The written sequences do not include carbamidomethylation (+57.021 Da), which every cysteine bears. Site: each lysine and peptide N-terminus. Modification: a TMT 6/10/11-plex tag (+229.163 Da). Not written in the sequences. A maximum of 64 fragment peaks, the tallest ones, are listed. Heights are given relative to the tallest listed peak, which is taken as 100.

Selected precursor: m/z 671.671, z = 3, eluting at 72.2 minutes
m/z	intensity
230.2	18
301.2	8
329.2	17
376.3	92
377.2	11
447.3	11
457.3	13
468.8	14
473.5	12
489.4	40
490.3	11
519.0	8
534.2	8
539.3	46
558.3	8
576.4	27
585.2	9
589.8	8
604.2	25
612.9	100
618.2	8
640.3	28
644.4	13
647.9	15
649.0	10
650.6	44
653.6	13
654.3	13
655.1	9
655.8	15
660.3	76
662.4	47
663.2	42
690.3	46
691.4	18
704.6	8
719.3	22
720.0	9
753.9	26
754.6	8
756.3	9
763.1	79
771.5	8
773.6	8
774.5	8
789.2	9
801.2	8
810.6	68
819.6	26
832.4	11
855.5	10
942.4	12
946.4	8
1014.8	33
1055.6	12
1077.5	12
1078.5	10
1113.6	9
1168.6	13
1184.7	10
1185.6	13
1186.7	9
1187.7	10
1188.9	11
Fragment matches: 376.3 -> y1+, 377.2 -> y1+ isotope, 468.8 -> y6++, 489.4 -> y2+, 490.3 -> y2+ isotope, 519.0 -> b2+, 534.2 -> y7++, 539.3 -> b7++, 558.3 -> y3-H2O+, 576.4 -> y3+, 612.9 -> b8++, 655.8 -> y9++, 662.4 -> b9++, 690.3 -> y4+, 691.4 -> y4+ isotope, 719.3 -> b10++, 753.9 -> b11-H2O++, 763.1 -> b11++, 771.5 -> y5-H2O+, 810.6 -> b12-H2O++, 832.4 -> b5+, 946.4 -> b6+, 1077.5 -> b7+, 1078.5 -> b7+ isotope
Call: ECANQNMM[Oxidation]VNSLK (very high, 99%)
Modifications: oxidation on M8; Elemental formula: C76[13C]8H143N21[15N]2O27S3; Calculated monoisotopic mass: 2011.9895 Da; Share of listed intensity explained: 54%; Organism: Paratrimastix pyriformis; Precursor neutral mass: 2011.991 Da; Stretches of unproven order: E1-C2, A3-N4

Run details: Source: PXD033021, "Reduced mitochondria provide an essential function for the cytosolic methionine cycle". Species sampled: Paratrimastix pyriformis. Experimental condition: material: cells; tmt channels: differential centrifugation subcellular fractions (LOPIT). The enzyme used for digestion was trypsin. The fragmentation method was CID, and the measurements were made on Orbitrap Fusion. Fragments were measured at unit resolution, so match them within 0.5 m/z.